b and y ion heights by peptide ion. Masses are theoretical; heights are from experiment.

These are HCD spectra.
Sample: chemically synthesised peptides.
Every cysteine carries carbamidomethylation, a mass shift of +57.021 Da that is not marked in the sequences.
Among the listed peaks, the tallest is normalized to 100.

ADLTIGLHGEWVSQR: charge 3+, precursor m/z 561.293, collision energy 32
[
1. m_z 175.1190 ab 8 ion y1
2. m_z 187.0713 ab 27 ion b2
3. m_z 300.1554 ab 10 ion b3
4. m_z 303.1775 ab 3 ion y2
5. m_z 390.2096 ab 22 ion y3
6. m_z 401.2031 ab 10 ion b4
7. m_z 489.2780 ab 15 ion y4
8. m_z 499.7438 ab 83 ion y8^2
9. m_z 556.2858 ab 10 ion y9^2
10. m_z 584.7965 ab 73 ion y10^2
11. m_z 641.3386 ab 89 ion y11^2
12. m_z 675.3573 ab 22 ion y5
13. m_z 691.8624 ab 100 ion y12^2
14. m_z 748.4044 ab 43 ion y13^2
15. m_z 804.3999 ab 11 ion y6
16. m_z 805.9179 ab 15 ion y14^2
17. m_z 821.4516 ab 2 ion b8
18. m_z 861.4213 ab 71 ion y7
19. m_z 998.4802 ab 30 ion y8
20. m_z 1007.5156 ab 2 ion b10
21. m_z 1111.5643 ab 2 ion y9
22. m_z 1168.5858 ab 14 ion y10
23. m_z 1281.6698 ab 1 ion y11
]

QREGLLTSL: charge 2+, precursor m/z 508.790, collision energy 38
[
1. m_z 132.1019 ab 50 ion y1
2. m_z 219.1339 ab 83 ion y2
3. m_z 236.1192 ab 1 ion b4^2
4. m_z 285.1670 ab 11 ion b2
5. m_z 292.6612 ab 2 ion b5^2
6. m_z 320.1816 ab 6 ion y3
7. m_z 399.7271 ab 2 ion b7^2
8. m_z 414.2096 ab 4 ion b3
9. m_z 443.2431 ab 2 ion b8^2
10. m_z 471.2310 ab 19 ion b4
11. m_z 584.3151 ab 100 ion b5
12. m_z 697.3992 ab 65 ion b6
13. m_z 798.4468 ab 18 ion b7
14. m_z 885.4789 ab 7 ion b8
]

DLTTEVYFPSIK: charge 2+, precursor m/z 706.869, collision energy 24
[
1. m_z 147.1128 ab 8 ion y1
2. m_z 229.1183 ab 49 ion b2
3. m_z 260.1969 ab 2 ion y2
4. m_z 330.1660 ab 34 ion b3
5. m_z 347.2289 ab 4 ion y3
6. m_z 431.2137 ab 11 ion b4
7. m_z 444.2816 ab 70 ion y4
8. m_z 491.7658 ab 2 ion y8^2
9. m_z 542.2897 ab 6 ion y9^2
10. m_z 560.2562 ab 19 ion b5
11. m_z 591.3501 ab 46 ion y5
12. m_z 592.8135 ab 16 ion y10^2
13. m_z 659.3246 ab 16 ion b6
14. m_z 754.4134 ab 100 ion y6
15. m_z 822.3880 ab 8 ion b7
16. m_z 853.4818 ab 81 ion y7
17. m_z 969.4564 ab 6 ion b8
18. m_z 982.5244 ab 59 ion y8
19. m_z 1083.5721 ab 59 ion y9
20. m_z 1184.6198 ab 38 ion y10
]

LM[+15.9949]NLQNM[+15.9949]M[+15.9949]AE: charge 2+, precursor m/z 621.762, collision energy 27
[
1. m_z 148.0604 ab 63 ion y1
2. m_z 219.0975 ab 77 ion y2
3. m_z 261.1267 ab 86 ion b2
4. m_z 366.1329 ab 60 ion y3
5. m_z 375.1697 ab 91 ion b3
6. m_z 488.2537 ab 100 ion b4
7. m_z 513.1683 ab 26 ion y4
8. m_z 616.3123 ab 94 ion b5
9. m_z 627.2113 ab 97 ion y5
10. m_z 730.3552 ab 60 ion b6
11. m_z 755.2698 ab 31 ion y6
12. m_z 868.3539 ab 9 ion y7
13. m_z 877.3906 ab 71 ion b7
14. m_z 982.3969 ab 11 ion y8
15. m_z 1024.4260 ab 34 ion b8
16. m_z 1095.4631 ab 11 ion b9
]

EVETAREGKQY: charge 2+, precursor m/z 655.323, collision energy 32
[
1. m_z 182.0812 ab 5 ion y1
2. m_z 229.1183 ab 29 ion b2
3. m_z 310.1397 ab 21 ion y2
4. m_z 358.1609 ab 6 ion b3
5. m_z 495.2562 ab 6 ion y4
6. m_z 541.2673 ab 26 ion y9^2
7. m_z 564.7858 ab 73 ion b10^2
8. m_z 590.8015 ab 19 ion y10^2
9. m_z 686.3468 ab 7 ion b6
10. m_z 780.3999 ab 15 ion y6
11. m_z 815.3893 ab 10 ion b7
12. m_z 851.4370 ab 27 ion y7
13. m_z 872.4108 ab 15 ion b8
14. m_z 952.4847 ab 65 ion y8
15. m_z 1000.5058 ab 100 ion b9
16. m_z 1081.5272 ab 88 ion y9
]

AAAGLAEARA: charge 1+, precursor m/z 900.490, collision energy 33
[
1. m_z 143.0815 ab 2 ion b2
2. m_z 214.1186 ab 3 ion b3
3. m_z 246.1561 ab 11 ion y2
4. m_z 271.1401 ab 19 ion b4
5. m_z 317.1932 ab 52 ion y3
6. m_z 384.2242 ab 23 ion b5
7. m_z 446.2358 ab 3 ion y4
8. m_z 455.2613 ab 14 ion b6
9. m_z 517.2729 ab 4 ion y5
10. m_z 584.3038 ab 10 ion b7
11. m_z 630.3569 ab 2 ion y6
12. m_z 655.3409 ab 4 ion b8
13. m_z 687.3784 ab 3 ion y7
14. m_z 758.4155 ab 3 ion y8
15. m_z 811.4421 ab 17 ion b9
16. m_z 829.4526 ab 100 ion y9
]

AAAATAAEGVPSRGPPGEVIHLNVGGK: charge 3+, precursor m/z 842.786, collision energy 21
[
1. m_z 214.1186 ab 12 ion b3
2. m_z 285.1557 ab 12 ion b4
3. m_z 386.2034 ab 12 ion b5
4. m_z 457.2405 ab 12 ion b6
5. m_z 528.2776 ab 6 ion b7
6. m_z 657.3203 ab 12 ion b8
7. m_z 714.3417 ab 6 ion b9
8. m_z 813.4101 ab 18 ion b10
9. m_z 857.4734 ab 100 ion y17^2
10. m_z 907.0076 ab 12 ion y18^2
11. m_z 935.5183 ab 65 ion y19^2
12. m_z 1000.0396 ab 41 ion y20^2
13. m_z 1035.5582 ab 47 ion y21^2
14. m_z 1071.0768 ab 35 ion y22^2
15. m_z 1121.6006 ab 29 ion y23^2
16. m_z 1157.1191 ab 6 ion y24^2
]

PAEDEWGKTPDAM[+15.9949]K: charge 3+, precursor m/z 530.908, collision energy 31
[
1. m_z 147.1128 ab 27 ion y1
2. m_z 169.0972 ab 48 ion b2
3. m_z 289.1361 ab 20 ion y5^2
4. m_z 294.1482 ab 15 ion y2
5. m_z 298.1397 ab 21 ion b3
6. m_z 339.6600 ab 8 ion y6^2
7. m_z 365.1853 ab 39 ion y3
8. m_z 403.7075 ab 4 ion y7^2
9. m_z 413.1667 ab 35 ion b4
10. m_z 432.2182 ab 4 ion y8^2
11. m_z 480.2122 ab 9 ion y4
12. m_z 507.7300 ab 23 ion b9^2
13. m_z 525.2579 ab 31 ion y9^2
14. m_z 542.2093 ab 39 ion b5
15. m_z 577.2650 ab 100 ion y5
16. m_z 589.7792 ab 10 ion y10^2
17. m_z 613.7698 ab 21 ion b11^2
18. m_z 647.2926 ab 18 ion y11^2
19. m_z 649.2884 ab 11 ion b12^2
20. m_z 678.3127 ab 49 ion y6
21. m_z 711.8139 ab 45 ion y12^2
22. m_z 722.8061 ab 4 ion b13^2
23. m_z 728.2886 ab 13 ion b6
24. m_z 747.3325 ab 81 ion y13^2
25. m_z 785.3101 ab 15 ion b7
26. m_z 806.4077 ab 8 ion y7
27. m_z 863.4291 ab 26 ion y8
28. m_z 913.4050 ab 11 ion b8
29. m_z 1014.4527 ab 6 ion b9
30. m_z 1049.5084 ab 8 ion y9
]

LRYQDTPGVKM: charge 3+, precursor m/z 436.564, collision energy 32
[
1. m_z 150.0583 ab 9 ion y1
2. m_z 217.1315 ab 2 ion b3^2
3. m_z 266.1516 ab 52 ion y5^2
4. m_z 270.1924 ab 21 ion b2
5. m_z 278.1533 ab 45 ion y2
6. m_z 281.1608 ab 4 ion b4^2
7. m_z 338.6743 ab 8 ion b5^2
8. m_z 377.2217 ab 7 ion y3
9. m_z 389.1981 ab 12 ion b6^2
10. m_z 433.2558 ab 11 ion b3
11. m_z 434.2432 ab 27 ion y4
12. m_z 531.2960 ab 89 ion y5
13. m_z 561.3143 ab 30 ion b4
14. m_z 579.8170 ab 3 ion b10^2
15. m_z 632.3436 ab 3 ion y6
16. m_z 676.3413 ab 100 ion b5
17. m_z 747.3705 ab 2 ion y7
18. m_z 777.3890 ab 14 ion b6
19. m_z 931.4632 ab 2 ion b8
]

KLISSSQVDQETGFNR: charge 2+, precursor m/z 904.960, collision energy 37
[
1. m_z 175.1190 ab 26 ion y1
2. m_z 242.1863 ab 26 ion b2
3. m_z 289.1619 ab 10 ion y2
4. m_z 355.2704 ab 28 ion b3
5. m_z 442.3024 ab 7 ion b4
6. m_z 493.2518 ab 17 ion y4
7. m_z 594.2994 ab 38 ion y5
8. m_z 723.3420 ab 22 ion y6
9. m_z 851.4006 ab 100 ion y7
10. m_z 966.4276 ab 45 ion y8
11. m_z 1065.4960 ab 37 ion y9
12. m_z 1193.5546 ab 15 ion y10
13. m_z 1280.5865 ab 34 ion y11
14. m_z 1367.6187 ab 34 ion y12
15. m_z 1454.6506 ab 74 ion y13
16. m_z 1567.7347 ab 29 ion y14
17. m_z 1680.8187 ab 9 ion y15
]

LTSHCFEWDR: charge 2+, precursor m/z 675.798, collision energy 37
[
1. m_z 175.1190 ab 59 ion y1
2. m_z 215.1390 ab 7 ion b2
3. m_z 290.1459 ab 6 ion y2
4. m_z 439.2299 ab 3 ion b4
5. m_z 476.2252 ab 25 ion y3
6. m_z 525.2166 ab 29 ion y7^2
7. m_z 568.7325 ab 8 ion y8^2
8. m_z 599.2606 ab 2 ion b5
9. m_z 605.2678 ab 18 ion y4
10. m_z 619.2564 ab 7 ion y9^2
11. m_z 752.3362 ab 50 ion y5
12. m_z 912.3669 ab 100 ion y6
13. m_z 1049.4258 ab 16 ion y7
14. m_z 1136.4578 ab 21 ion y8
15. m_z 1237.5055 ab 5 ion y9
]

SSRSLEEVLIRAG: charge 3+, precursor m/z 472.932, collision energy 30
[
1. m_z 147.0764 ab 4 ion y2
2. m_z 175.0713 ab 1 ion b2
3. m_z 265.1765 ab 9 ion y5^2
4. m_z 303.1775 ab 16 ion y3
5. m_z 314.7107 ab 2 ion y6^2
6. m_z 330.6692 ab 4 ion b6^2
7. m_z 331.1725 ab 5 ion b3
8. m_z 395.1905 ab 9 ion b7^2
9. m_z 416.2616 ab 75 ion y4
10. m_z 418.2045 ab 4 ion b4
11. m_z 444.7247 ab 2 ion b8^2
12. m_z 529.3456 ab 100 ion y5
13. m_z 531.2885 ab 15 ion b5
14. m_z 628.4141 ab 25 ion y6
15. m_z 635.8593 ab 2 ion b11^2
16. m_z 660.3311 ab 28 ion b6
17. m_z 665.3779 ab 1 ion y12^2
18. m_z 757.4567 ab 13 ion y7
19. m_z 789.3737 ab 70 ion b7
20. m_z 888.4421 ab 18 ion b8
21. m_z 1001.5262 ab 2 ion b9
]

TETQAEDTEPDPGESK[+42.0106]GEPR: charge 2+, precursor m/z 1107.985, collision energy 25
[
1. m_z 231.0975 ab 4 ion b2
2. m_z 272.1717 ab 21 ion y2
3. m_z 332.1452 ab 1 ion b3
4. m_z 401.2143 ab 1 ion y3
5. m_z 458.2358 ab 11 ion y4
6. m_z 460.2038 ab 5 ion b4
7. m_z 531.2409 ab 10 ion b5
8. m_z 605.7886 ab 1 ion y11^2
9. m_z 628.3413 ab 3 ion y5
10. m_z 660.2835 ab 9 ion b6
11. m_z 715.3734 ab 12 ion y6
12. m_z 775.3104 ab 13 ion b7
13. m_z 844.4159 ab 3 ion y7
14. m_z 876.3582 ab 12 ion b8
15. m_z 942.4163 ab 5 ion y17^2
16. m_z 992.9402 ab 11 ion y18^2
17. m_z 998.4902 ab 61 ion y9
18. m_z 1005.4007 ab 30 ion b9
19. m_z 1113.5171 ab 3 ion y10
20. m_z 1210.5698 ab 100 ion y11
21. m_z 1217.4805 ab 12 ion b11
22. m_z 1339.6124 ab 15 ion y12
23. m_z 1440.6602 ab 10 ion y13
24. m_z 1500.5973 ab 3 ion b14
25. m_z 1555.6870 ab 12 ion y14
26. m_z 1684.7296 ab 7 ion y15
27. m_z 1755.7667 ab 4 ion y16
28. m_z 1943.7988 ab 3 ion b18
]

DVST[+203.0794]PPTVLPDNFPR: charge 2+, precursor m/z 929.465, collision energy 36
[
1. m_z 215.1026 ab 19 ion b2
2. m_z 272.1717 ab 7 ion y2
3. m_z 302.1347 ab 2 ion b3
4. m_z 419.2401 ab 3 ion y3
5. m_z 533.2831 ab 49 ion y4
6. m_z 578.3115 ab 12 ion y10^2
7. m_z 626.8379 ab 100 ion y11^2
8. m_z 745.3628 ab 50 ion y6
9. m_z 858.4468 ab 28 ion y7
10. m_z 957.5153 ab 12 ion y8
11. m_z 1058.5629 ab 13 ion y9
12. m_z 1155.6157 ab 31 ion y10
13. m_z 1252.6685 ab 63 ion y11
]